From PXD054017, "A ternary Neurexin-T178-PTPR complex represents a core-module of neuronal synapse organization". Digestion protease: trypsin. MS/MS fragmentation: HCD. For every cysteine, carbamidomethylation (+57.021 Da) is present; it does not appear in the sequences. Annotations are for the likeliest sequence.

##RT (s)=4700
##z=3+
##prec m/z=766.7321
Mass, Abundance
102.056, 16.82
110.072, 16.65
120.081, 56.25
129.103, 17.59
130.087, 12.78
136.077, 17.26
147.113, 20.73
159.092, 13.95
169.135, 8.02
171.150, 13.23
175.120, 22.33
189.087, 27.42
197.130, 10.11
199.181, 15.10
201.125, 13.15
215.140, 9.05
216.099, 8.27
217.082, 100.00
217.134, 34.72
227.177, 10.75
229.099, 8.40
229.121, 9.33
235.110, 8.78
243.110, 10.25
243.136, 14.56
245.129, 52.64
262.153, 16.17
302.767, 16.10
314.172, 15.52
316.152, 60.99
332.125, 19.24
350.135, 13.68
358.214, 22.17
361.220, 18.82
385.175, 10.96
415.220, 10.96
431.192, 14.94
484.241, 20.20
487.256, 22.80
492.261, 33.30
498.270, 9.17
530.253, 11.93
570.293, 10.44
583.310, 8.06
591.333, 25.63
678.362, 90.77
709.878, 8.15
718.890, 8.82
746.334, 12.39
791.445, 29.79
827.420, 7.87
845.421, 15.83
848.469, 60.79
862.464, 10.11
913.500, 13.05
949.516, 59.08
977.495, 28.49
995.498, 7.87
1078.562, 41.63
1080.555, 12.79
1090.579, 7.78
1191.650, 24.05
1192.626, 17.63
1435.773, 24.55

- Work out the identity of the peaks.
  * 175.120 = y1 +R
* 262.153 = y2 +S
* 361.220 = y3 +V
* 492.261 = y4 +M
* 591.333 = y5 +V
* 678.362 = y6 +S
* 791.445 = y7 +I
* 848.469 = y8 +G
* 949.516 = y9 +T
* 1078.562 = y10 +E
* 1191.650 = y11 +I
* 1435.773 = y13 +PF
* 217.082 = b2 +SE
* 316.152 = b3 +V
* 415.220 = b4 +V
* 530.253 = b5 +D
* 709.878 = y13-NH3++
* 746.334 = b7-H2O
* 189.087 = a2
* 169.135 = int(VP-CO)
* 197.130 = int(VP)
* 201.125 = int(IS)
* 215.140 = int(IE-CO)
* 217.134 = int(PF-CO)
* 229.121 = int(EV)
* 235.110 = int(FS)
* 243.136 = int(IE)
* 245.129 = int(PF)
* 314.172 = int(VVD)
* 332.125 = int(DFS-H2O)
* 350.135 = int(DFS)
* 358.214 = int(PFI)
* 487.256 = int(PFIE)
* 102.056 = E immonium
* 120.081 = F immonium

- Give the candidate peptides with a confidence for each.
  SEVVDFSVPFIETGISVMVSR
Confidence: secure

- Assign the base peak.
  m/z 217.082 = b2; the first 2 residues (SE), charge 1+.

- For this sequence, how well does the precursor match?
  The calculated m/z equals 766.7277; accordingly, the error equals +5.7 ppm.